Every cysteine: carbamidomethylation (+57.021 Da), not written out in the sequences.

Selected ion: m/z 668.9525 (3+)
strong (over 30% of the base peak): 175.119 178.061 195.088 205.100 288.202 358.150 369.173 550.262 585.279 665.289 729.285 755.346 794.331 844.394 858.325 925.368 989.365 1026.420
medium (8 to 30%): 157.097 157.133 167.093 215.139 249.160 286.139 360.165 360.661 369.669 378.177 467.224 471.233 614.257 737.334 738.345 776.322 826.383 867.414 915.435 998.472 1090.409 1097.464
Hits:
  GHYLNSTAATMEDM(ox)YER: 99%
Calculated monoisotopic mass: 2003.8353 Da | Protein: Ribulose bisphosphate carboxylase large chain (rbcL, G9FID8) | Protein positions: 241-257 | Organism: Phaeocystis antarctica | Measured neutral mass: 2003.836 Da | Residues whose order the peaks leave open: G1-H2, S6-A8, Y15-E16
Fragment ions: a2 = 167.093, y1 = 175.119, b2 = 195.088, b3 = 358.150, b7-H2O++ = 378.177, y3 = 467.224, b4 = 471.233, y4-CH4SO = 550.262, b5 = 585.279, y4 = 614.257, y5-CH4SO = 665.289, y5 = 729.285, b7-H2O = 755.346, y6-CH4SO = 794.331, b8-H2O = 826.383, b8 = 844.394, y6 = 858.325, b9 = 915.435, y7-CH4SO = 925.368, y7 = 989.365, b10-H2O = 998.472, y8-CH4SO = 1026.420, y8 = 1090.409

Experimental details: The sample comes from Phaeocystis antarctica. For digestion, trypsin was used. The spectra were recorded on Q Exactive.